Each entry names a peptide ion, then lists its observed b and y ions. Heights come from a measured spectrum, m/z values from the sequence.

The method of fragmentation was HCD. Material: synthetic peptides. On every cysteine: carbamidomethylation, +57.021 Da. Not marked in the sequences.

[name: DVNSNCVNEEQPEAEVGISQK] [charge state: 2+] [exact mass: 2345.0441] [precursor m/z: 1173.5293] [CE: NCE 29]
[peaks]
[147.113,5] <y1>; [215.103,5] <b2>; [275.171,5] <y2>
[329.146,10] <b3>; [362.203,51] <y3>; [416.178,5] <b4>
[475.287,6] <y4>; [530.221,7] <b5>; [532.309,52] <y5>
[631.377,27] <y6>; [690.251,17] <b6>; [760.420,16] <y7>
[789.320,7] <b7>; [831.457,15] <y8>; [903.362,2] <b8>
[960.500,4] <y9>; [1032.405,8] <b9>; [1057.552,100] <y10>
[1066.482,1] <y19^2>; [1161.448,4] <b10>; [1185.611,14] <y11>
[1289.506,2] <b11>; [1314.654,10] <y12>; [1443.696,4] <y13>
[1557.739,4] <y14>
$$$$

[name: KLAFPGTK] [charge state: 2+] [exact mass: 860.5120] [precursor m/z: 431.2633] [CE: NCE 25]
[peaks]
[147.113,9] <y1>; [242.186,9] <b2>; [248.160,4] <y2>
[275.155,1] <y5^2>; [305.182,2] <y3>; [313.223,3] <b3>
[358.211,1] <b7^2>; [367.216,1] <y7^2>; [402.235,54] <y4>
[460.292,5] <b4>; [549.303,15] <y5>; [557.345,1] <b5>
[614.366,3] <b6>; [620.340,100] <y6>; [715.414,9] <b7>
[733.424,92] <y7>
$$$$

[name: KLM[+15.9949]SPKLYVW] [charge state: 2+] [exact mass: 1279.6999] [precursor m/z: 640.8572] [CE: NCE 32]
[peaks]
[205.097,100] <y1>; [242.186,10] <b2>; [304.166,52] <y2>
[389.222,18] <b3>; [407.746,7] <b7^2>; [476.254,10] <b4>
[489.278,32] <b8^2>; [538.812,25] <b9^2>; [701.401,28] <b6>
[805.461,9] <y6>; [814.486,26] <b7>; [892.493,13] <y7>
[977.549,40] <b8>; [1039.528,17] <y8>; [1076.617,35] <b9>
[1152.612,7] <y9>
$$$$

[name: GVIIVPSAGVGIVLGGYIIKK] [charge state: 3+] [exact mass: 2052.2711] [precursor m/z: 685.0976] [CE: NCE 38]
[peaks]
[147.113,15] <y1>; [157.097,24] <b2>; [270.181,100] <b3>
[275.208,19] <y2>; [383.265,24] <b4>; [388.292,9] <y3>
[778.482,26] <y7>; [786.480,32] <y16^2>; [794.477,7] <b9>
[891.566,27] <y8>; [892.556,7] <y18^2>; [990.635,26] <y9>
[1103.719,9] <y10>; [1160.740,37] <y11>; [1316.830,14] <y13>
[1387.867,7] <y14>; [1571.952,7] <y16>
$$$$

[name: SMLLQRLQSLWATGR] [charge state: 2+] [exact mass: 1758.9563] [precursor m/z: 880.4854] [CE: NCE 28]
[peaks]
[175.119,88] <y1>; [219.080,29] <b2>; [232.140,38] <y2>
[332.164,55] <b3>; [404.225,27] <y4>; [590.305,36] <y5>
[729.408,39] <b6>; [842.492,41] <b7>; [918.479,100] <y8>
[1031.563,52] <y9>; [1170.666,56] <b10>; [1356.746,69] <b11>
[1585.852,46] <b14>
$$$$

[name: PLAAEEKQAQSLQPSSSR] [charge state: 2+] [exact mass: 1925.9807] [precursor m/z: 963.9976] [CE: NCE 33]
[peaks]
[175.119,6] <y1>; [211.144,21] <b2>; [262.151,5] <y2>
[282.181,35] <b3>; [349.183,5] <y3>; [353.218,18] <b4>
[436.215,2] <y4>; [482.261,19] <b5>; [533.268,100] <y5>
[611.304,20] <b6>; [658.849,7] <y12^2>; [661.326,29] <y6>
[723.371,5] <y13^2>; [739.398,23] <b7>; [774.410,13] <y7>
[787.892,2] <y14^2>; [823.411,11] <y15^2>; [858.929,22] <y16^2>
[861.442,33] <y8>; [867.457,16] <b8>; [915.471,9] <y17^2>
[938.494,14] <b9>; [989.501,37] <y9>; [1060.538,61] <y10>
[1066.553,10] <b10>; [1153.585,4] <b11>; [1188.597,52] <y11>
[1266.669,8] <b12>; [1316.692,27] <y12>; [1394.727,23] <b13>
[1445.734,18] <y13>; [1574.777,9] <y14>; [1645.814,4] <y15>
[1716.851,3] <y16>
$$$$

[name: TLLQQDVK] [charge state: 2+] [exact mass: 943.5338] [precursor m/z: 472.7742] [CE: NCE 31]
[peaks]
[147.113,13] <y1>; [215.139,47] <b2>; [246.181,21] <y2>
[328.223,3] <b3>; [361.208,7] <y3>; [365.708,5] <y6^2>
[422.250,2] <y7^2>; [489.267,16] <y4>; [617.325,27] <y5>
[730.409,100] <y6>; [843.493,5] <y7>
$$$$

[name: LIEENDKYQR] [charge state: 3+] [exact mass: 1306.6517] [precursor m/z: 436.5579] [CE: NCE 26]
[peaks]
[175.119,5] <y1>; [227.175,8] <b2>; [297.672,2] <y4^2>
[303.178,5] <y2>; [355.185,1] <y5^2>; [412.206,10] <y6^2>
[466.241,13] <y3>; [476.728,14] <y7^2>; [541.249,100] <y8^2>
[594.336,8] <y4>; [597.791,55] <y9^2>; [709.363,5] <y5>
[823.406,9] <y6>; [952.448,5] <y7>; [1081.491,1] <y8>
$$$$

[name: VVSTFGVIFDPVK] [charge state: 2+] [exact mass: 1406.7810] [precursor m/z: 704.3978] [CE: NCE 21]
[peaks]
[147.113,7] <y1>; [199.144,100] <b2>; [246.181,1] <y2>
[286.176,19] <b3>; [343.234,26] <y3>; [387.224,8] <b4>
[458.261,23] <y4>; [511.289,6] <y9^2>; [534.292,18] <b5>
[561.813,3] <y10^2>; [591.314,9] <b6>; [605.329,49] <y5>
[654.864,5] <y12^2>; [690.382,14] <b7>; [718.413,47] <y6>
[803.466,6] <b8>; [817.482,13] <y7>; [874.503,72] <y8>
[950.535,4] <b9>; [1021.572,29] <y9>; [1065.562,4] <b10>
[1122.619,15] <y10>; [1162.614,1] <b11>; [1209.651,89] <y11>
[1261.683,2] <b12>; [1308.720,2] <y12>
$$$$

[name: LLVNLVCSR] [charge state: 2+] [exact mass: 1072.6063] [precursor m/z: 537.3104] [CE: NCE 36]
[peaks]
[175.119,10] <y1>; [227.175,64] <b2>; [262.151,6] <y2>
[317.671,1] <y5^2>; [326.244,3] <b3>; [374.692,1] <y6^2>
[422.182,29] <y3>; [440.287,4] <b4>; [521.250,45] <y4>
[553.371,1] <b5>; [634.334,32] <y5>; [748.377,100] <y6>
[847.445,97] <y7>; [960.530,14] <y8>
$$$$

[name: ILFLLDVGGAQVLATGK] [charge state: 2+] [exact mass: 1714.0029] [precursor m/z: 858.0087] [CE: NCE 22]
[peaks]
[147.113,1] <y1>; [204.134,11] <y2>; [227.175,9] <b2>
[305.182,16] <y3>; [374.244,25] <b3>; [376.219,18] <y4>
[487.328,29] <b4>; [489.303,10] <y5>; [588.372,6] <y6>
[600.412,23] <b5>; [614.848,2] <y13^2>; [671.390,4] <y14^2>
[715.439,20] <b6>; [716.430,10] <y7>; [744.925,25] <y15^2>
[787.467,8] <y8>; [801.467,2] <y16^2>; [814.507,39] <b7>
[844.489,37] <y9>; [871.529,17] <b8>; [901.510,100] <y10>
[928.550,5] <b9>; [999.587,6] <b10>; [1000.579,22] <y11>
[1115.605,52] <y12>; [1127.646,3] <b11>; [1226.714,9] <b12>
[1228.690,29] <y13>; [1339.798,9] <b13>; [1341.774,10] <y14>
[1410.836,7] <b14>; [1488.842,5] <y15>; [1511.883,5] <b15>
$$$$

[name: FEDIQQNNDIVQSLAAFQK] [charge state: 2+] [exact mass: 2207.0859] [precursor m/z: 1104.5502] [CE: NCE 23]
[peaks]
[147.113,8] <y1>; [275.171,55] <y2>; [277.118,8] <b2>
[392.145,42] <b3>; [422.240,100] <y3>; [493.277,99] <y4>
[505.229,37] <b4>; [564.314,86] <y5>; [633.288,52] <b5>
[677.398,25] <y6>; [761.346,40] <b6>; [764.430,69] <y7>
[788.410,6] <y14^2>; [852.439,60] <y15^2>; [875.389,16] <b7>
[892.489,85] <y8>; [908.981,17] <y16^2>; [966.495,15] <y17^2>
[989.432,12] <b8>; [991.557,73] <y9>; [1031.016,1] <y18^2>
[1217.543,26] <b10>; [1219.668,20] <y11>; [1316.612,24] <b11>
[1333.711,25] <y12>; [1444.670,12] <b12>; [1447.754,35] <y13>
[1531.702,3] <b13>; [1575.812,24] <y14>; [1644.786,6] <b14>
[1703.871,9] <y15>; [1715.823,9] <b15>; [1786.861,6] <b16>
[1933.929,3] <b17>
$$$$